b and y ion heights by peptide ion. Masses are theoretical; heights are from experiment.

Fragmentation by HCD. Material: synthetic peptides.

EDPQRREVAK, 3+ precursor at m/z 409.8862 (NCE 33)
245.077 | 3.0% b2
379.735 | 11.0% y6^2
443.764 | 30.0% y7^2
492.291 | 100.0% y8^2
549.804 | 5.0% y9^2
602.362 | 5.0% y5

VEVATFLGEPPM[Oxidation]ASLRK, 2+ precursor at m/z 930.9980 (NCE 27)
229.118 | 12.0% b2
328.187 | 10.0% b3
399.224 | 6.0% b4
458.258 | 3.0% y8^2
500.271 | 4.0% b5
574.367 | 2.0% y5
607.832 | 2.0% y11^2
647.340 | 11.0% b6
681.366 | 4.0% y12^2
731.890 | 8.0% y13^2
760.424 | 5.0% b7
767.408 | 9.0% y14^2
816.943 | 8.0% y15^2
817.445 | 7.0% b8
818.455 | 4.0% y7
881.464 | 3.0% y16^2
915.508 | 100.0% y8
946.488 | 8.0% b9
1044.551 | 11.0% y9
1101.572 | 63.0% y10
1214.656 | 27.0% y11
1361.725 | 19.0% y12
1462.772 | 11.0% y13
1533.809 | 5.0% y14

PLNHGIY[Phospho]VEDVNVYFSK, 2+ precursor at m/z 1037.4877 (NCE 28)
147.113 | 8.0% y1
211.144 | 5.0% b2
234.145 | 61.0% y2
325.187 | 32.0% b3
381.213 | 74.0% y3
462.246 | 41.0% b4
519.267 | 28.0% b5
544.277 | 100.0% y4
609.763 | 36.0% b10^2
632.352 | 46.0% b6
643.345 | 23.0% y5
659.297 | 32.0% b11^2
716.319 | 94.0% b12^2
757.388 | 30.0% y6
765.853 | 55.0% b13^2
847.385 | 8.0% b14^2
856.456 | 29.0% y7
875.381 | 65.0% b7
932.419 | 39.0% y15^2
971.483 | 21.0% y8
974.450 | 15.0% b8
1100.526 | 18.0% y9
1103.492 | 22.0% b9
1199.594 | 10.0% y10
1218.519 | 39.0% b10
1317.588 | 19.0% b11
1431.630 | 32.0% b12
1442.624 | 20.0% y11
1530.699 | 37.0% b13
1555.708 | 17.0% y12
1612.729 | 43.0% y13
1693.762 | 22.0% b14

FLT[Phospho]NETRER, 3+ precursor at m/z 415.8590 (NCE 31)
175.119 | 84.0% y1
261.160 | 15.0% b2
281.159 | 96.0% y4^2
304.162 | 16.0% y2
345.680 | 14.0% y5^2
402.702 | 100.0% y6^2
442.174 | 4.0% b3
460.263 | 11.0% y3
561.310 | 11.0% y4
690.353 | 4.0% y5
804.396 | 7.0% y6

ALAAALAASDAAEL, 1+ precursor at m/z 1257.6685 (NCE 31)
185.128 | 8.0% b2
256.166 | 29.0% b3
327.203 | 59.0% b4
398.240 | 100.0% b5
511.324 | 66.0% b6
582.361 | 54.0% b7
653.398 | 22.0% b8
740.430 | 6.0% b9
855.457 | 17.0% b10
926.494 | 7.0% b11

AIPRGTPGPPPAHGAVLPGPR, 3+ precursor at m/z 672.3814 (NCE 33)
175.119 | 7.0% y1
185.128 | 9.0% b2
272.172 | 1.0% y2
375.716 | 8.0% b8^2
424.243 | 14.0% b9^2
426.246 | 18.0% y4
438.282 | 2.0% b4
452.262 | 41.0% y9^2
472.769 | 26.0% b10^2
521.296 | 2.0% b11^2
536.307 | 4.0% y11^2
539.330 | 8.0% y5
556.814 | 1.0% b12^2
584.833 | 24.0% y12^2
596.352 | 9.0% b6
625.344 | 11.0% b13^2
633.359 | 15.0% y13^2
638.398 | 10.0% y6
653.854 | 11.0% b14^2
689.373 | 14.0% b15^2
709.436 | 14.0% y7
738.907 | 11.0% b16^2
750.426 | 100.0% b8
766.457 | 82.0% y8
847.478 | 12.0% b9
903.516 | 29.0% y9
916.008 | 15.0% y19^2
974.553 | 19.0% y10
1071.606 | 47.0% y11
1112.621 | 30.0% b12
1168.659 | 30.0% y12

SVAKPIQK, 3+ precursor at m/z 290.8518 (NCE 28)
147.113 | 18.6% y1
187.108 | 8.6% b2
242.150 | 4.3% b5^2
243.158 | 12.9% y4^2
258.145 | 31.4% b3
275.171 | 28.6% y2
298.692 | 4.3% b6^2
307.205 | 4.3% y5^2
342.724 | 7.1% y6^2
388.255 | 11.4% y3
485.308 | 100.0% y4
613.403 | 5.7% y5
684.440 | 4.3% y6

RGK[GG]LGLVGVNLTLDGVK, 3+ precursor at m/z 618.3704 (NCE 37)
147.113 | 33.0% y1
246.181 | 7.0% y2
303.203 | 67.0% y3
313.690 | 6.0% b5^2
370.232 | 11.0% b6^2
418.230 | 43.0% y4
448.277 | 8.0% b8^2
456.268 | 11.0% b3
531.314 | 42.0% y5
569.352 | 20.0% b4
626.373 | 45.0% b5
632.361 | 100.0% y6
739.457 | 97.0% b6
745.445 | 51.0% y7
838.526 | 39.0% b7
859.488 | 84.0% y8
895.547 | 84.0% b8
958.557 | 17.0% y9
994.616 | 13.0% b9
1015.578 | 70.0% y10
1108.659 | 14.0% b10
1114.647 | 17.0% y11

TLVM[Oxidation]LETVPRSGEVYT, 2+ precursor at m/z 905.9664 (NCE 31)
120.066 | 7.0% y1
215.139 | 46.0% b2
283.129 | 13.0% y2
314.207 | 26.0% b3
461.243 | 30.0% b4
574.327 | 8.0% b5
703.370 | 5.0% b6
715.371 | 4.0% b13^2
846.437 | 4.0% b15^2
908.447 | 100.0% y8
1007.516 | 24.0% y9
1108.563 | 42.0% y10
1156.639 | 5.0% b10
1237.606 | 48.0% y11
1350.690 | 36.0% y12
1429.736 | 7.0% b13
1497.725 | 12.0% y13
1528.804 | 6.0% b14
1596.794 | 5.0% y14

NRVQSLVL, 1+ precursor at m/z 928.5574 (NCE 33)
271.151 | 35.0% b2
370.220 | 22.0% b3
498.278 | 37.0% b4
585.310 | 26.0% b5
698.394 | 44.0% b6
797.463 | 100.0% b7

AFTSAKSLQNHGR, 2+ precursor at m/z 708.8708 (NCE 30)
175.119 | 11.0% y1
219.113 | 35.0% b2
232.140 | 16.0% y2
320.160 | 17.0% b3
369.199 | 15.0% y3
407.193 | 8.0% b4
470.260 | 27.0% y8^2
478.230 | 11.0% b5
483.242 | 27.0% y4
505.778 | 15.0% y9^2
549.294 | 34.0% y10^2
599.818 | 67.0% y11^2
611.301 | 22.0% y5
673.352 | 23.0% y12^2
724.385 | 26.0% y6
811.417 | 100.0% y7
939.512 | 55.0% y8
1010.549 | 27.0% y9
1097.581 | 26.0% y10
1198.629 | 21.0% y11

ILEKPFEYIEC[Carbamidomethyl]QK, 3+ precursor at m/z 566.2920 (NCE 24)
147.113 | 3.0% y1
227.175 | 32.0% b2
275.171 | 2.0% y2
339.168 | 10.0% y5^2
356.218 | 2.0% b3
420.700 | 10.0% y6^2
429.242 | 9.0% b7^2
435.202 | 12.0% y3
510.774 | 8.0% b8^2
564.245 | 48.0% y4
567.316 | 2.0% b9^2
607.282 | 15.0% y9^2
671.329 | 16.0% y10^2
677.329 | 28.0% y5
728.434 | 3.0% b6
735.850 | 100.0% y11^2
792.392 | 85.0% y12^2
840.392 | 19.0% y6
857.477 | 20.0% b7
969.435 | 3.0% y7
1020.540 | 17.0% b8
1116.503 | 1.0% y8
1133.624 | 1.0% b9
1213.556 | 19.0% y9

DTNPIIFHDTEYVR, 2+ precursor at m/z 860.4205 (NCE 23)
175.119 | 4.0% y1
217.082 | 2.0% b2
331.125 | 6.0% b3
428.178 | 14.0% b4
437.251 | 7.0% y3
533.751 | 2.0% y8^2
541.262 | 21.0% b5
566.293 | 2.0% y4
590.293 | 5.0% y9^2
654.346 | 20.0% b6
667.341 | 10.0% y5
695.362 | 100.0% y11^2
752.383 | 29.0% y12^2
782.368 | 13.0% y6
801.414 | 7.0% b7
802.907 | 31.0% y13^2
919.427 | 37.0% y7
938.473 | 7.0% b8
1053.500 | 8.0% b9
1066.495 | 67.0% y8
1179.579 | 26.0% y9
1283.590 | 5.0% b11
1292.663 | 6.0% y10
1389.716 | 13.0% y11
1545.722 | 4.0% b13